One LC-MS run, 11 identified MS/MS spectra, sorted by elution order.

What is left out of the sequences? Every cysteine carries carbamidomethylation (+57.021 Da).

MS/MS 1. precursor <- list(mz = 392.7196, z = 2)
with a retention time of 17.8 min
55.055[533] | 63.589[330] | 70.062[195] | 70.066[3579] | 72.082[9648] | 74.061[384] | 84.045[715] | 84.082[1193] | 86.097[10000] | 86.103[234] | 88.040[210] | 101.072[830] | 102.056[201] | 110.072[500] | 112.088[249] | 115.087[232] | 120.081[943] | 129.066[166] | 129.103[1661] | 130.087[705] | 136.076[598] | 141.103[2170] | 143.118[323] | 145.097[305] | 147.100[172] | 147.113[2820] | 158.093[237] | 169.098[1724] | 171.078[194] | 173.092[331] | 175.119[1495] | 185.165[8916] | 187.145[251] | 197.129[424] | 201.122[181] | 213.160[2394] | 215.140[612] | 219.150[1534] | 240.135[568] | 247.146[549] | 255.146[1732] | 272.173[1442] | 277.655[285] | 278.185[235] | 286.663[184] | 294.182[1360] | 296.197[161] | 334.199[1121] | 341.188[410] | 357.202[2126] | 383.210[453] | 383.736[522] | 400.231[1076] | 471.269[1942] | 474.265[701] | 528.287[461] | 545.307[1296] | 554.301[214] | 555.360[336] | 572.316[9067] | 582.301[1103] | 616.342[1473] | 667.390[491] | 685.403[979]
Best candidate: APAAGLER
Estimated confidence: 0.98
PTMs: none; Calculated mass: 783.4239 Da; Precursor error: +0.9 ppm; Neutral mass: 783.425 Da
Interpreted peaks: 175.119 y1+; 474.265 y4+; 545.307 y5+; 616.342 y6+; 357.202 y7++; 169.098 b2+; 240.135 b3+; 158.093 y1-NH3+; 141.103 a2+; 70.066 Imm-P; 84.045 Imm-E-H2O; 86.097 Imm-L/I; 102.056 Imm-E; 112.088 Imm-R-NH3

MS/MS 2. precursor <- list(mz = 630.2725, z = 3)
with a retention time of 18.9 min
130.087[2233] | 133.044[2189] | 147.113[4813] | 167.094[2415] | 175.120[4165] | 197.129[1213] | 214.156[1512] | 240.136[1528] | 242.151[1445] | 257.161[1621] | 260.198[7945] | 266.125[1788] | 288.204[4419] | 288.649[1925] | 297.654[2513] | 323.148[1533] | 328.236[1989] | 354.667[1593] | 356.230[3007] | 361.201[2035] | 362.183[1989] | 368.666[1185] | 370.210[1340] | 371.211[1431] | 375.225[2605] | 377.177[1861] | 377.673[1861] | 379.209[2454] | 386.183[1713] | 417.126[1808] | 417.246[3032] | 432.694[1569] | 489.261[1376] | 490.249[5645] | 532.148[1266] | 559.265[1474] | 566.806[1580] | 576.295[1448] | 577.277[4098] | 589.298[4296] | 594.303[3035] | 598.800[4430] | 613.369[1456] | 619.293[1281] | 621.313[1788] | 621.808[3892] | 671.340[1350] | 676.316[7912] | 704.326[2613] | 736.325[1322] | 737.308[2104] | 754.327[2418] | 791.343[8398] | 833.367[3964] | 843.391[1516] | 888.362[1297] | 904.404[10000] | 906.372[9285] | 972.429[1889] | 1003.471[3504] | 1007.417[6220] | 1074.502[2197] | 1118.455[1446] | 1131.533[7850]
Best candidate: QLHQSCQTDDGEDDLK
Estimated confidence: 0.99
PTMs: only the fixed ones; Calculated mass: 1887.7905 Da; Precursor error: +2.7 ppm; Neutral mass: 1887.796 Da
Interpreted peaks: 147.113 y1+; 260.198 y2+; 375.225 y3+; 490.249 y4+; 619.293 y5+; 676.316 y6+; 791.343 y7+; 906.372 y8+; 1007.417 y9+; 242.151 b2+; 379.209 b3+; 594.303 b5+; 297.654 b5++; 754.327 b6+; 377.673 b6++; 130.087 y1-NH3+; 888.362 y8-H2O+; 1118.455 y10-NH3+; 361.201 b3-H2O+; 362.183 b3-NH3+; 489.261 b4-H2O+; 576.295 b5-H2O+; 577.277 b5-NH3+; 288.649 b5-H2O++; 736.325 b6-H2O+; 737.308 b6-NH3+; 368.666 b6-H2O++; 432.694 b7-H2O++; 214.156 a2+; 266.125 int(HQ); 417.126 int(DDGE); 133.044 Imm-C(cam)

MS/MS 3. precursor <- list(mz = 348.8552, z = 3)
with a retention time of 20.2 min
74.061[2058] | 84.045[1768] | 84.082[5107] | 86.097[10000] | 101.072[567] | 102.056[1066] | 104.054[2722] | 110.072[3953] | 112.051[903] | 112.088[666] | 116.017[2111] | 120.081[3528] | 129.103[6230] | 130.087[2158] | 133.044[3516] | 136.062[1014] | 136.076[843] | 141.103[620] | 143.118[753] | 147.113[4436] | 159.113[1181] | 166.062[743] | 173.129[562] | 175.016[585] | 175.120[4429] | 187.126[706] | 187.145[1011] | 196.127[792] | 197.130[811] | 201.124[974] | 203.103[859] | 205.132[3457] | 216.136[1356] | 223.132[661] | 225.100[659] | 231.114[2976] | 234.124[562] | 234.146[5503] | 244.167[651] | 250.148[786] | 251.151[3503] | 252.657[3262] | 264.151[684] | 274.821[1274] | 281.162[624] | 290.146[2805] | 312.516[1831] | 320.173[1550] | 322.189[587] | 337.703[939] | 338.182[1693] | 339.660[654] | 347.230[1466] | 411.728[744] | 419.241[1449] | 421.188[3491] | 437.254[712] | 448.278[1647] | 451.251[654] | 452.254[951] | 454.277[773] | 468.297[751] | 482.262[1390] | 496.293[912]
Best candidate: LHSVCTLSK
Estimated confidence: 0.99
PTMs: only the fixed ones; Calculated mass: 1043.5434 Da; Precursor error: +0.4 ppm; Neutral mass: 1043.544 Da
Interpreted peaks: 147.113 y1+; 74.061 y1++; 234.146 y2+; 347.230 y3+; 448.278 y4+; 251.151 b2+; 338.182 b3+; 437.254 b4+; 129.103 y1-H2O+; 130.087 y1-NH3+; 216.136 y2-H2O+; 320.173 b3-H2O+; 419.241 b4-H2O+; 84.082 Imm-K-NH3; 86.097 Imm-L/I; 110.072 Imm-H; 133.044 Imm-C(cam)

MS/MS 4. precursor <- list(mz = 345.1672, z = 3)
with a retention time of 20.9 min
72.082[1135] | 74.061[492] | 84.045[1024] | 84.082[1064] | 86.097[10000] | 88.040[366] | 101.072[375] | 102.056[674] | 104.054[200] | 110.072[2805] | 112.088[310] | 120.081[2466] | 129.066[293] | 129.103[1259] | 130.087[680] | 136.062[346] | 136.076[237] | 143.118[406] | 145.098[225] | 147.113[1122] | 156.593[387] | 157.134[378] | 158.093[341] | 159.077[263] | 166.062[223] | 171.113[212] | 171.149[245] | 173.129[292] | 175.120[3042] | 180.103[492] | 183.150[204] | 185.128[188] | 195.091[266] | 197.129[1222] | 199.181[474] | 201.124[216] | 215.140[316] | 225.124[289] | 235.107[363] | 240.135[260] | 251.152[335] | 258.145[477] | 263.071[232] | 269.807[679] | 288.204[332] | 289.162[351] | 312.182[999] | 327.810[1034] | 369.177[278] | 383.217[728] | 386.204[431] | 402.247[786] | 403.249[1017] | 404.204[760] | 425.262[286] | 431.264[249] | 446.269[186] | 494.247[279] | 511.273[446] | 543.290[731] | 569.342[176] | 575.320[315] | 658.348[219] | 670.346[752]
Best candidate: LM[Oxidation]DFQAHR
Estimated confidence: 0.99
PTMs: oxidation on M2; Calculated mass: 1032.4811 Da; Precursor error: -1.3 ppm; Neutral mass: 1032.480 Da
Interpreted peaks: 175.120 y1+; 312.182 y2+; 156.593 y2++; 383.217 y3+; 511.273 y4+; 658.348 y5+; 158.093 y1-NH3+; 494.247 y4-NH3+; 197.129 b2-CH4SO+; 263.071 int(M[Oxidation]D); 84.045 Imm-Q-NH3; 86.097 Imm-L/I; 88.040 Imm-D; 101.072 Imm-Q; 104.054 Imm-M; 110.072 Imm-H; 112.088 Imm-R-NH3; 120.081 Imm-F

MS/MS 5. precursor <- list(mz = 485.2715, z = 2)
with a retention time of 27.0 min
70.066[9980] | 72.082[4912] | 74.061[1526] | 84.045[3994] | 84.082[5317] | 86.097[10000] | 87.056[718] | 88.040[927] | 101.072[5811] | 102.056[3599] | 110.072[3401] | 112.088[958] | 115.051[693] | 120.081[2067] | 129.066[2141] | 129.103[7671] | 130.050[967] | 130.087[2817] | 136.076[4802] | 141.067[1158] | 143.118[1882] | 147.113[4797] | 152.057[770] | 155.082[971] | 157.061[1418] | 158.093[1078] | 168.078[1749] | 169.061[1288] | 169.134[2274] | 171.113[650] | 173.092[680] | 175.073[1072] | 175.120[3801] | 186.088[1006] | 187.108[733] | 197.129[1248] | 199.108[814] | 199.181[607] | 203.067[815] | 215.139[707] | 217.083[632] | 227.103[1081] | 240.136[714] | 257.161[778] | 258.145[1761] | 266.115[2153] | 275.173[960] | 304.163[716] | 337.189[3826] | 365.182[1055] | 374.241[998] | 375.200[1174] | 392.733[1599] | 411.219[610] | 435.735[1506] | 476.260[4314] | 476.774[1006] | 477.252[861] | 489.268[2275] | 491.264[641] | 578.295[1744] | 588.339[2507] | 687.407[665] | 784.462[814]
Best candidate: QGPVVDVQK
Estimated confidence: 0.99
PTMs: none; Calculated mass: 968.5291 Da; Precursor error: -0.7 ppm; Neutral mass: 968.528 Da
Interpreted peaks: 147.113 y1+; 275.173 y2+; 374.241 y3+; 489.268 y4+; 588.339 y5+; 687.407 y6+; 784.462 y7+; 392.733 y7++; 186.088 b2+; 129.103 y1-H2O+; 130.087 y1-NH3+; 257.161 y2-H2O+; 258.145 y2-NH3+; 168.078 b2-H2O+; 169.061 b2-NH3+; 266.115 b3-NH3+; 365.182 b4-NH3+; 578.295 b6-H2O+; 101.072 a1+; 158.093 a2+; 70.066 Imm-P; 72.082 Imm-V; 84.045 Imm-Q-NH3; 84.082 Imm-K-NH3; 88.040 Imm-D

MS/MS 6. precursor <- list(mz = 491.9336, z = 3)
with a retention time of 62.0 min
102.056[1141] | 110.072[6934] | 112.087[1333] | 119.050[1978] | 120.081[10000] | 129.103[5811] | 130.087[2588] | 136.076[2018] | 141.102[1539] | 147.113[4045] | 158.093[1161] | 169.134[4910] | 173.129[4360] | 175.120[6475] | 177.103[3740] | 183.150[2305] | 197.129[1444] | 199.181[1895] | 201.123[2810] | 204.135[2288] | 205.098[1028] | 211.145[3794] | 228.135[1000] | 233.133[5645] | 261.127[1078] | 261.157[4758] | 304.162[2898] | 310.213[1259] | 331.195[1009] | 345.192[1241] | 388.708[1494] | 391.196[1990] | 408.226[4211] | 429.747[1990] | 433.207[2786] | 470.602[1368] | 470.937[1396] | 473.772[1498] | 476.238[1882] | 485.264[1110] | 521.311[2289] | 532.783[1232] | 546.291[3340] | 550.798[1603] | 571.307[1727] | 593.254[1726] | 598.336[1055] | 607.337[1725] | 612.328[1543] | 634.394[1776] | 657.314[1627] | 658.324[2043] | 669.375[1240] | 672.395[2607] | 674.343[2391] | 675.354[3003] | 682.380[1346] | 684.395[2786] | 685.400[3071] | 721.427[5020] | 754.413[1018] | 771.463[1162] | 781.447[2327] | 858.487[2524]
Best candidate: M[Oxidation]LLNQHSLLFGGK
Estimated confidence: 0.99
PTMs: oxidation on M1; Calculated mass: 1472.7810 Da; Precursor error: -1.4 ppm; Neutral mass: 1472.779 Da
Interpreted peaks: 147.113 y1+; 204.135 y2+; 261.157 y3+; 408.226 y4+; 521.311 y5+; 634.394 y6+; 721.427 y7+; 858.487 y8+; 429.747 y8++; 550.798 y10++; 607.337 y11++; 261.127 b2+; 129.103 y1-H2O+; 130.087 y1-NH3+; 391.196 y4-NH3+; 485.264 y9-NH3++; 598.336 y11-H2O++; 197.129 b2-CH4SO+; 310.213 b3-CH4SO+; 233.133 a2+; 470.602 prec-CH4SO+++; 110.072 Imm-H; 120.081 Imm-F; 470.937 prec-CH4SO+++ M+1

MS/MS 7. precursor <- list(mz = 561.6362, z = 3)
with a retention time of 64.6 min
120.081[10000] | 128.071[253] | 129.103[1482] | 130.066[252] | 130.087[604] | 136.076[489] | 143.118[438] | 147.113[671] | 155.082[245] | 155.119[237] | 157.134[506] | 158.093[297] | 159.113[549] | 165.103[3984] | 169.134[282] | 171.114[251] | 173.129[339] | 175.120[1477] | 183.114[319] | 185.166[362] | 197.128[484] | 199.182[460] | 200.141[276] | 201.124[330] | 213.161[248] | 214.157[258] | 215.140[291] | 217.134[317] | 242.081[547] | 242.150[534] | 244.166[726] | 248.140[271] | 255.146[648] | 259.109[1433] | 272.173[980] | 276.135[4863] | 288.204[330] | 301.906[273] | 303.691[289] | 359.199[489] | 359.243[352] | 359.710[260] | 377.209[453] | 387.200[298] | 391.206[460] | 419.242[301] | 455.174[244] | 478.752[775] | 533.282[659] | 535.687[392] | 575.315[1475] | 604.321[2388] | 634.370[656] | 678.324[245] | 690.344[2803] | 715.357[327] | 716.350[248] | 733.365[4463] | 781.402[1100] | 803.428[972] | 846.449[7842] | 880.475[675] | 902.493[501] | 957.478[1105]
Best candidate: GVLHQVM[Oxidation]VLDSEALR
Estimated confidence: 0.99
PTMs: oxidation on M7; Calculated mass: 1681.8821 Da; Precursor error: +2.7 ppm; Neutral mass: 1681.887 Da
Interpreted peaks: 175.120 y1+; 288.204 y2+; 359.243 y3+; 575.315 y5+; 690.344 y6+; 803.428 y7+; 902.493 y8+; 634.370 b6+; 781.402 b7+; 391.206 b7++; 880.475 b8+; 158.093 y1-NH3+; 129.103 a2+
Further peaks fit a co-eluting peptide: FQIEANFPR, charge 2, m/z 561.29; its peaks: 272.173 y2+; 276.135 b2+; 419.242 y3+; 533.282 y4+; 604.321 y5+; 733.365 y6+; 846.449 y7+

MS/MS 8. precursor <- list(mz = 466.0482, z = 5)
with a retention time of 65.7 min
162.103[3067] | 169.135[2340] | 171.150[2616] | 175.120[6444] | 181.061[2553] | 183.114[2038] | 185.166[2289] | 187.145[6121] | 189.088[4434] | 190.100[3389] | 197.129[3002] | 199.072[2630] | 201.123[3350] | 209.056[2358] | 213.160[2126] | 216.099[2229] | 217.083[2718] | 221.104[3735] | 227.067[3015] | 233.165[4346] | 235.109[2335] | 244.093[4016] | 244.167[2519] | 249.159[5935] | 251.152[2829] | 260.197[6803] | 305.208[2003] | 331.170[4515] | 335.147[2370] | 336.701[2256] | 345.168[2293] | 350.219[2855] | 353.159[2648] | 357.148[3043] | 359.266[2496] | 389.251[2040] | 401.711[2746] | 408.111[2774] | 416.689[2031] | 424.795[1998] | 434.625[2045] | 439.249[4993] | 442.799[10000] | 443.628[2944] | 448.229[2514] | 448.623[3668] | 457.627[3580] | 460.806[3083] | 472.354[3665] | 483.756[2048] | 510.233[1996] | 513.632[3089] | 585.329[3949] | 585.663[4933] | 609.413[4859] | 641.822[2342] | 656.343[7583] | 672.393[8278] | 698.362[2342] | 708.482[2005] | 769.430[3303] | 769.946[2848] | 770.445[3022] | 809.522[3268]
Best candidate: DQDTLSQHGIHDGLTVHLVIK
Estimated confidence: 0.90
PTMs: none; Calculated mass: 2325.2077 Da; Precursor error: -1.3 ppm; Neutral mass: 2325.205 Da
Interpreted peaks: 260.197 y2+; 359.266 y3+; 472.354 y4+; 609.413 y5+; 305.208 y5++; 708.482 y6+; 809.522 y7+; 769.946 y14++; 513.632 y14+++; 585.329 y16+++; 244.093 b2+; 227.067 b2-NH3+; 216.099 a2+; 335.147 int(SQH-H2O); 350.219 int(VHL); 353.159 int(SQH); 585.663 y16+++ M+1; 770.445 y14++ M+1

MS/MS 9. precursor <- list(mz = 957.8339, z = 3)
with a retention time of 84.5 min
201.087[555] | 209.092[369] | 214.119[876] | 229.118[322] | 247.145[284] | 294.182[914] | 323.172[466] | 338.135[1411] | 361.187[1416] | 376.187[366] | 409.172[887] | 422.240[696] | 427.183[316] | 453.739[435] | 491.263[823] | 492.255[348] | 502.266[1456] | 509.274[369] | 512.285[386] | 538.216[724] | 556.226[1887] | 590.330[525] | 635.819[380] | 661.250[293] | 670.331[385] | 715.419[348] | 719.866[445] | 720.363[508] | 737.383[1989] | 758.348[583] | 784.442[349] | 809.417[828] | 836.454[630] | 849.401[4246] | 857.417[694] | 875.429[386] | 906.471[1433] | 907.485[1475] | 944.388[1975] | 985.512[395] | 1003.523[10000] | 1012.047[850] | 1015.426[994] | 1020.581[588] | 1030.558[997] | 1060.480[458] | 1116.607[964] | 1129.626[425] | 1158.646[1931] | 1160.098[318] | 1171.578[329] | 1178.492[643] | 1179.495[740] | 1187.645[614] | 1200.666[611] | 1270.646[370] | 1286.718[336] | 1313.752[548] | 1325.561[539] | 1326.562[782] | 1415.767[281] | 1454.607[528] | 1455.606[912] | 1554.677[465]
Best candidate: EPEAEPPVPPQVSVEVALPPPAEHEVK
Estimated confidence: 0.99
PTMs: none; Calculated mass: 2870.4702 Da; Precursor error: +3.4 ppm; Neutral mass: 2870.480 Da
Interpreted peaks: 512.285 y4+; 809.417 y7+; 906.471 y8+; 453.739 y8++; 1003.523 y9+; 502.266 y9++; 1116.607 y10+; 1187.645 y11+; 1286.718 y12+; 1415.767 y13+; 1012.047 y19++; 1158.646 y22++; 427.183 b4+; 556.226 b5+; 849.401 b8+; 1171.578 b11+; 1270.646 b12+; 985.512 y9-H2O+; 209.092 b2-H2O+; 338.135 b3-H2O+; 409.172 b4-H2O+; 538.216 b5-H2O+; 201.087 int(EA); 229.118 int(VE); 294.182 int(PPV); 323.172 int(PPQ); 422.240 int(VPPQ); 509.274 int(PPQVS)

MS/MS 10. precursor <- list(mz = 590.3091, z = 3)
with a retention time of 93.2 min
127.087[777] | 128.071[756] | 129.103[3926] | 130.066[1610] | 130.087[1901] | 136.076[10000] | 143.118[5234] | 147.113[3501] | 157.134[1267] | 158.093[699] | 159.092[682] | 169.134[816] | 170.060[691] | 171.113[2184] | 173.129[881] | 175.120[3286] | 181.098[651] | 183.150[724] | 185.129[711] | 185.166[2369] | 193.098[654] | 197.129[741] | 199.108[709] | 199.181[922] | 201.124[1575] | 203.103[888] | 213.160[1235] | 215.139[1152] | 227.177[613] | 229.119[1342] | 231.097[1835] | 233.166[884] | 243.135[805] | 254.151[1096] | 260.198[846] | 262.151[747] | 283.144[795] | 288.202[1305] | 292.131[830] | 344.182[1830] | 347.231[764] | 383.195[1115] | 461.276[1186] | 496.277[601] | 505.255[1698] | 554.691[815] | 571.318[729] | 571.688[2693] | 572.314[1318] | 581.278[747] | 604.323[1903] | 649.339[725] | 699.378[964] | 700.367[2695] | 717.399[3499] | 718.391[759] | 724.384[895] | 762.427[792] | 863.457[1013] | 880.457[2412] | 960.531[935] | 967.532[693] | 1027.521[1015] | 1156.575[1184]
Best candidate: GLTELVEFYQQNSLK
Estimated confidence: 0.99
PTMs: none; Calculated mass: 1767.9043 Da; Precursor error: +0.7 ppm; Neutral mass: 1767.905 Da
Interpreted peaks: 147.113 y1+; 260.198 y2+; 347.231 y3+; 461.276 y4+; 717.399 y6+; 880.457 y7+; 1027.521 y8+; 1156.575 y9+; 171.113 b2+; 129.103 y1-H2O+; 130.087 y1-NH3+; 571.318 y5-H2O+; 572.314 y5-NH3+; 699.378 y6-H2O+; 700.367 y6-NH3+; 505.255 y8-H2O++; 254.151 b3-H2O+; 383.195 b4-H2O+; 496.277 b5-H2O+; 724.384 b7-H2O+; 143.118 a2+; 173.129 int(SL-CO); 185.166 int(LV-CO); 197.129 int(LT-H2O); 201.124 int(SL); 203.103 int(TE-CO); 213.160 int(LV); 215.139 int(LT); 229.119 int(VE); 231.097 int(TE); 243.135 int(EL); 292.131 int(YQ); 344.182 int(LTE); 136.076 Imm-Y

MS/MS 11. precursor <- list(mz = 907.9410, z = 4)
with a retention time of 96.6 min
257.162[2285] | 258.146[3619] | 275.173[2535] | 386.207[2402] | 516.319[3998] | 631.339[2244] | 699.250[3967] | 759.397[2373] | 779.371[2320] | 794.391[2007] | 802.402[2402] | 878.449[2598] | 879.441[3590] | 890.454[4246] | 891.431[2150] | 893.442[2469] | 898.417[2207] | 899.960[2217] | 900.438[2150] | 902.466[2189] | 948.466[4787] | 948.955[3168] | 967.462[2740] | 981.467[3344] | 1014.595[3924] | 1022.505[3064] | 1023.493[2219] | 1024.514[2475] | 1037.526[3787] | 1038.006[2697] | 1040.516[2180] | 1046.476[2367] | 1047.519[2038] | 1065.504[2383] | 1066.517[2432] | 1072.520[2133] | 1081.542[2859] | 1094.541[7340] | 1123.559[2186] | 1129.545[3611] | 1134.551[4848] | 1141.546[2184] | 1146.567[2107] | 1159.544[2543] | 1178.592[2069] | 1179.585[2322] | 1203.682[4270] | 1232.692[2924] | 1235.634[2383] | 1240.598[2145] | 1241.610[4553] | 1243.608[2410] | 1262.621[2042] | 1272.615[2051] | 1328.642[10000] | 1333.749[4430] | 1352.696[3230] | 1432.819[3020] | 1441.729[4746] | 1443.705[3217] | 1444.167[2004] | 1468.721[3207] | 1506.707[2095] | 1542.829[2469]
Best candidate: VQGSCEGAHPHLLLSFPYGHLSFGFMQDLQQK
Estimated confidence: 0.90
PTMs: only the fixed ones; Calculated mass: 3627.7391 Da; Precursor error: -1.2 ppm; Neutral mass: 3627.735 Da
Interpreted peaks: 275.173 y2+; 516.319 y4+; 631.339 y5+; 759.397 y6+; 890.454 y7+; 1037.526 y8+; 1094.541 y9+; 1241.610 y10+; 1328.642 y11+; 1441.729 y12+; 948.466 y16++; 1065.504 y18++; 1178.592 y20++; 1134.551 y30+++; 258.146 y2-NH3+; 386.207 y3-NH3+; 891.431 y15-NH3++; 257.162 a3+

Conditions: The sample was sourced from Homo sapiens. Recorded for this sample: time: 1 h; method: label-free. For digestion, trypsin was used. Method used for fragmentation: HCD.